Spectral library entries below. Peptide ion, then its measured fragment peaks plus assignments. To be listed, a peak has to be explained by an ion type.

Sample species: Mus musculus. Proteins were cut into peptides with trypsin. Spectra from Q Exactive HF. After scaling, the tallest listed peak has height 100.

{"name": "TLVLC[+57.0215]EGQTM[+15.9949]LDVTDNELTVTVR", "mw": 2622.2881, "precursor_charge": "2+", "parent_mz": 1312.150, "mz": [314.21, 375.23, 474.30, 502.23, 575.36, 587.32, 688.43, 716.37, 817.47, 954.47, 1046.54, 1147.59, 1361.68, 2197.01, 2409.16, 2623.29], "height": [5, 7, 6, 3, 6, 4, 7, 5, 5, 2, 4, 9, 2, 8, 5, 100], "ion": ["b3+", "y3+", "y4+", "int(VLC[+57.0215]E)", "y5+", "b5+", "y6+", "b6+", "y7+", "y17++", "y9+", "y10+", "y12+", "y19+", "y21+", "p+"]}
Assignment confidence: 0.99

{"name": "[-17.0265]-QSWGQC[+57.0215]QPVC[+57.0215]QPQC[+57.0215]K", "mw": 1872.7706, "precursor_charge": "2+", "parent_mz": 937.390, "mz": [372.16, 442.17, 459.19, 485.22, 532.25, 552.21, 570.22, 643.28, 660.32, 713.23, 730.26, 745.32, 745.82, 820.34, 838.36, 840.29, 858.31, 1016.46, 1054.44, 1127.50, 1144.52, 1304.55, 1432.60], "height": [10, 5, 11, 4, 65, 9, 38, 5, 6, 4, 36, 5, 6, 22, 5, 8, 19, 100, 4, 6, 11, 12, 11], "ion": ["int(WGQ)", "b4+", "int(SWGQ)", "int(C[+57.0215]QPV)", "y4+", "b5-H2O+", "b5+", "y5-NH3+", "y5+", "b6-NH3+", "b6+", "y12++", "y12++ isotope", "y6+", "y13++", "b7-H2O+", "b7+", "y8+", "b9+", "y9-NH3+", "y9+", "y10+", "y11+"]}
Assignment confidence: 0.99

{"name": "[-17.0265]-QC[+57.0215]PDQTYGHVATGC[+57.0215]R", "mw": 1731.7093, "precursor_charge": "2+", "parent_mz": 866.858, "mz": [493.21, 564.25, 612.20, 663.32, 695.23, 800.38, 857.40, 1020.46, 1070.39, 1169.46, 1249.56, 1461.64, 1732.71], "height": [2, 6, 2, 2, 1, 3, 6, 3, 1, 2, 4, 6, 100], "ion": ["y4+", "y5+", "b5+", "y6+", "b6-H2O+", "y7+", "y8+", "y9+", "b9+", "b10+", "y11+", "y13+", "p+"]}
Assignment confidence: 0.99